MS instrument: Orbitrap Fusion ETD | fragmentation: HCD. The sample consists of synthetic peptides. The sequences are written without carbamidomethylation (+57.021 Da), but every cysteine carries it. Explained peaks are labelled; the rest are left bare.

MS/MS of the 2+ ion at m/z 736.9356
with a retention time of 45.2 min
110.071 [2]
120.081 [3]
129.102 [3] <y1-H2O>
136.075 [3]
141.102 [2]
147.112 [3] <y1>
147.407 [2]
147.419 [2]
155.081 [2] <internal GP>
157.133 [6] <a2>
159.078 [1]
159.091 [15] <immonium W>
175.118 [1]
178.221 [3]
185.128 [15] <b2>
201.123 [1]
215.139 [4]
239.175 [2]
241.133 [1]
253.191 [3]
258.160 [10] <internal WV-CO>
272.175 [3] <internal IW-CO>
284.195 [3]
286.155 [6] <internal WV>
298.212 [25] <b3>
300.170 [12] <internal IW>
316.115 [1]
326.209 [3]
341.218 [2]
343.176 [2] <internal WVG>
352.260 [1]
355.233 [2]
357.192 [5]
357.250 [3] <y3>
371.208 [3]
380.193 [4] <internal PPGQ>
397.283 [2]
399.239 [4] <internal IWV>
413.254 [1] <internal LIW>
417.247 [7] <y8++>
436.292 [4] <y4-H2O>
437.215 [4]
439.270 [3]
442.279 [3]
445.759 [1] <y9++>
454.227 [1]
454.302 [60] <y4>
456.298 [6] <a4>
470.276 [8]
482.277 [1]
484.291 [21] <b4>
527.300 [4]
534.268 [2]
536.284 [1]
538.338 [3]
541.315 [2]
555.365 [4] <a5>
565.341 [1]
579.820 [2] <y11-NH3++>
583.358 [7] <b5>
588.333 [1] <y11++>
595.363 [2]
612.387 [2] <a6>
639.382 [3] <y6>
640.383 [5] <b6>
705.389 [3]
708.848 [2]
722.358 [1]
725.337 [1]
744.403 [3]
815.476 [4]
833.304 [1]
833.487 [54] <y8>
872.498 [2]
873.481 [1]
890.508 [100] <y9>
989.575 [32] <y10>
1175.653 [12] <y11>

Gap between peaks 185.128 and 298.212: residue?
They sit 113.084 apart, and that matches leucine or isoleucine (L/I) (residue mass 113.084).

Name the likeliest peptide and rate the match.
1) ALIWVGPPGQPPLK: confident

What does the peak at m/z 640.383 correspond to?
At m/z 640.383 the ion is b6, which denotes the first 6 residues (ALIWVG), charge 1+.

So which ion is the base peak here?
The peak at m/z 890.508 comes from y9, that is, the last 9 residues (GPPGQPPLK), charge 1+.